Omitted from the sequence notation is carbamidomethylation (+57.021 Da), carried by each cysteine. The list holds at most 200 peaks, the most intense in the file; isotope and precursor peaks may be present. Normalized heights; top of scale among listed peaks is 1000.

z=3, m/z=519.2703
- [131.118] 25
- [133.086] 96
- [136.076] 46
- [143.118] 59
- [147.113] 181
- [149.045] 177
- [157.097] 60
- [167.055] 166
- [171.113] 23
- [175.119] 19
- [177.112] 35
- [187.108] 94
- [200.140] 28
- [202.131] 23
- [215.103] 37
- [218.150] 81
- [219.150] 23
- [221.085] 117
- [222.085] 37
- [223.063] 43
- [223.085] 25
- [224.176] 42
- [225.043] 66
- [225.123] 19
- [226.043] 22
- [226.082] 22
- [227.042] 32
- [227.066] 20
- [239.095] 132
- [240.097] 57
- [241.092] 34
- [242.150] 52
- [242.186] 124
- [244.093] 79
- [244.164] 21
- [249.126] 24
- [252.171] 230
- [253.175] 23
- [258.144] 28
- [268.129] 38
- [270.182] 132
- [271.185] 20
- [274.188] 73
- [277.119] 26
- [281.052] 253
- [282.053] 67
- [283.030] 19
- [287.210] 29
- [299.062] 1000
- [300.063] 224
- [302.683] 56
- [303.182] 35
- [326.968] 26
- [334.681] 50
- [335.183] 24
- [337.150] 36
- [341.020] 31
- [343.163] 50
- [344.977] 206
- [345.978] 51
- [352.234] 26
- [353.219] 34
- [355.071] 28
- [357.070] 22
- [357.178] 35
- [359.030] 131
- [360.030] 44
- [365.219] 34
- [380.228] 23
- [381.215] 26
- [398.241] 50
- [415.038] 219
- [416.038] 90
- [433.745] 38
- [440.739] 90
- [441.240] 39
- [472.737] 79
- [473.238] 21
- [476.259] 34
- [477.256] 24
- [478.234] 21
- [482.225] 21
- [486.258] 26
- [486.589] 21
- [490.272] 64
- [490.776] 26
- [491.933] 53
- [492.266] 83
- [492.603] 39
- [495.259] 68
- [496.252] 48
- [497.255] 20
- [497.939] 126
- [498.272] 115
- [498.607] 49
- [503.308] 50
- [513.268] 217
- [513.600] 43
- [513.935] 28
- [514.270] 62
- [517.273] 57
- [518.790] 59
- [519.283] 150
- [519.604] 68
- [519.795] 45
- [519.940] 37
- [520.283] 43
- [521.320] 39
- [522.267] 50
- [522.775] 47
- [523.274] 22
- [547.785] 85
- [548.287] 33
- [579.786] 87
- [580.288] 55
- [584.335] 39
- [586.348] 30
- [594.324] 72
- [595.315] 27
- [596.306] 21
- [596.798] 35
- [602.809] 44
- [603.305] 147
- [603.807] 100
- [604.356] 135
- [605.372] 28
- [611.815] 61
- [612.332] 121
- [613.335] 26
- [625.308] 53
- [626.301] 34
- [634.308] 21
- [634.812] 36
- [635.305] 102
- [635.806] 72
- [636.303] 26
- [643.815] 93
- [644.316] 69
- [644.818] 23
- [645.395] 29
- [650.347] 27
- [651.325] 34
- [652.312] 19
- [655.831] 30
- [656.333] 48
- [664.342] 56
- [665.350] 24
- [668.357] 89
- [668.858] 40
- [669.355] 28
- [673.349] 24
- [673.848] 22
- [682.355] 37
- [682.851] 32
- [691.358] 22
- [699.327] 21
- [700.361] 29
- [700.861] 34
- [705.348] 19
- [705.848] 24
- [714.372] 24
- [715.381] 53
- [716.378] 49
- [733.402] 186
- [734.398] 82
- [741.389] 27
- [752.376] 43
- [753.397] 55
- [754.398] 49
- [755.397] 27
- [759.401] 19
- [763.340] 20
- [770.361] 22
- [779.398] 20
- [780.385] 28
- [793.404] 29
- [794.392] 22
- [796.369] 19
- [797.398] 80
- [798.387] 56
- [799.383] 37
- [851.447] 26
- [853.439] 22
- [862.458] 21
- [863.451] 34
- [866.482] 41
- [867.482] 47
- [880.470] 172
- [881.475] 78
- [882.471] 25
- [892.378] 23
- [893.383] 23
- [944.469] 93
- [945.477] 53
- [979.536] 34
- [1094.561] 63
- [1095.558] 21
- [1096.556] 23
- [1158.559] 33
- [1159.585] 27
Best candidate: (fo)-KLQDVFEM(ox)RFAK, probability 0.90
PTMs: formylation on the N-terminus and oxidation on M8
Elemental formula: C70H110N18O20S
Calculated mass: 1554.7864 Da
Backbone bonds with an ion: 11 of 11
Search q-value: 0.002
Neutral mass: 1554.789 Da
Assignments:
252.171  b2-H2O
513.268  b4
733.402  y6-CH4SO
147.113  y1
880.470  y7-CH4SO
604.356  y5-CH4SO
270.182  b2
497.939  p-CH4SO+++
242.186  a2
612.332  b5
498.272  p-CH4SO+++ 13C
635.305  y10-NH3++
643.815  y10++
944.469  y7
440.739  y7-CH4SO++
668.357  y5
579.786  y9++
547.785  y9-CH4SO++
218.150  y2
797.398  y6
472.737  y7++
881.475  y7-CH4SO 13C
635.806  y10-NH3++ 13C
594.324  b5-H2O
644.316  y10++ 13C
495.259  b4-H2O
490.272  y8-CH4SO++
1094.561  y9-CH4SO
514.270  b4 13C
611.815  y10-CH4SO++
157.097  b1
302.683  y5-CH4SO++
580.288  y9++ 13C
945.477  y7 13C
398.241  b3
334.681  y5++
503.308  y4-H2O
343.163  internal-QDV
522.267  y8++
498.607  p-CH4SO+++ 13C2
521.320  y4
441.240  y7-CH4SO++ 13C
634.812  y10-H2O++
303.182  y5-CH4SO++ 13C
357.178  internal-LQD
365.219  y3
651.325  y5-NH3
700.861  y11++ 13C
979.536  y8-CH4SO
1158.559  y9
548.287  y9-CH4SO++ 13C
700.361  y11++
669.355  y5 13C
200.140  y2-H2O
741.389  b6-H2O
595.315  b5-NH3
636.303  y10-NH3++ 13C2
613.335  b5 13C
490.776  y8-CH4SO++ 13C
381.215  b3-NH3
882.471  y7-CH4SO 13C2
705.848  b11++ 13C
335.183  y5++ 13C
380.228  b3-H2O
644.818  y10++ 13C2
253.175  b2-H2O 13C
1096.556  y9-CH4SO 13C2
691.358  y11-H2O++
1095.558  y9-CH4SO 13C
473.238  y7++ 13C
271.185  b2 13C
705.348  b11++
759.401  b6

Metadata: The sample material stems from Homo sapiens. Recorded for this sample: strain: HEK293T; material: Myc-BRD4 immunoprecipitate gel band; genotype: overexpression of Myc-BRD4. Digestion enzyme: trypsin. MS/MS on Orbitrap Fusion Lumos, fragmentation by HCD.